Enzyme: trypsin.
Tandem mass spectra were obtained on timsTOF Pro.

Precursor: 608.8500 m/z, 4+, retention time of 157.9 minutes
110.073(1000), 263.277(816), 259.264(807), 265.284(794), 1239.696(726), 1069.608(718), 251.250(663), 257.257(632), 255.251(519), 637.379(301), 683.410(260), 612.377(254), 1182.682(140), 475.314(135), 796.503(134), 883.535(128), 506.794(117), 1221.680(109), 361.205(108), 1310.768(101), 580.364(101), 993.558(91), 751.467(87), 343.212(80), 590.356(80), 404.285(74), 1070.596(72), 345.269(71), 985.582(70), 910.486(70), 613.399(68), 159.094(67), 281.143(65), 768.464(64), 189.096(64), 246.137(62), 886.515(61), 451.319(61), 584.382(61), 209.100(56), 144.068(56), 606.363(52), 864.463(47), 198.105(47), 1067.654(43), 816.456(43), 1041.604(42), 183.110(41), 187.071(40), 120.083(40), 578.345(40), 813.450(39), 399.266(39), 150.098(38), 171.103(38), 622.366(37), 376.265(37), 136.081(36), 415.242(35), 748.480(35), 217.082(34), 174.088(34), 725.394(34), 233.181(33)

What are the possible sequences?
[TMTpro]-VAHALSEGLGVIAC[Carbamidomethyl]IGEK[TMTpro]
Chance of being right: 99%

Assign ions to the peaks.
- 110.073: Imm-H
- 187.071: internal-EG
- 217.082: internal-SE
- 404.285: b1
- 451.319: y1
- 475.314: b2
- 506.794: b7++
- 580.364: y2
- 584.382: a3
- 612.377: b3
- 637.379: y3
- 683.410: b4
- 796.503: b5
- 883.535: b6
- 910.486: y5
- 1041.604: a8
- 1069.608: b8
- 1182.682: b9
- 1221.680: b10-H2O
- 1239.696: b10

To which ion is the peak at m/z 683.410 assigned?
The ion at m/z 683.410 is b4, corresponding to the first 4 residues (VAHA), charge 1+.

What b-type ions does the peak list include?
b1, b2, b3, b4, b5, b6, b7, b8, b9 and b10.

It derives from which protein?
Triosephosphate isomerase (A0A8C2N272), residues 151 to 168; number of other genes with the same peptide: 1.

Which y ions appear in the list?
y1, y2, y3 and y5.